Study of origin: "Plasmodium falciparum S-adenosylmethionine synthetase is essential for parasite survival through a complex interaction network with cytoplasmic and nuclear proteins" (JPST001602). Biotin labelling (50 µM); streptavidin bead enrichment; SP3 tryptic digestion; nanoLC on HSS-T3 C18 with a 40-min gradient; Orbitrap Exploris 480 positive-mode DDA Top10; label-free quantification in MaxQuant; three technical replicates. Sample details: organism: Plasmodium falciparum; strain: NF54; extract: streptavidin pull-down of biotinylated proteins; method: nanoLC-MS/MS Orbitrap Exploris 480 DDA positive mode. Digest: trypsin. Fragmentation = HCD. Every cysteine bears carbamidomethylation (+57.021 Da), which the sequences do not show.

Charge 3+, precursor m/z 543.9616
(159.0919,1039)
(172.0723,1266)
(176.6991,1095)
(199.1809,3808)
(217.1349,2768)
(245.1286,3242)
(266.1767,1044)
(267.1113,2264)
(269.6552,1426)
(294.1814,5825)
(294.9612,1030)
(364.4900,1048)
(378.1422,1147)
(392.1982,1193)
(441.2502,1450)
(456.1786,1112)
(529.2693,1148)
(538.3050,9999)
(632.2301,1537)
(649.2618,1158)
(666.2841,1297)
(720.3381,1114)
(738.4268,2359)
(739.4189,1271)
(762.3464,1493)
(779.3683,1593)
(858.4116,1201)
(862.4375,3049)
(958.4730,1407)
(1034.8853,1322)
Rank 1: NGVEHEILTVPFFK (very high, 99%)
Elemental formula: C77H116N18O21; Theoretical neutral mass: 1628.8562 Da; Precursor mass error: +4.1 ppm; Backbone bonds with an ion: 7 of 13; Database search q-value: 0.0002; Measured neutral mass: 1628.863 Da; Stretches of unproven order: N1-G2, V3-E6, T9-V10, F13-K14
Interpreted peaks: {"b2": 172.0723, "int PF-28": 217.1349, "int PF": 245.1286, "int EH": 267.1113, "y4^2+": 269.6552, "y2": 294.1814, "int PFF": 392.1982, "y3": 441.2502, "y4": 538.3050, "b6-17": 649.2618, "b6": 666.2841, "y6": 738.4268, "b7-17": 762.3464, "b7": 779.3683}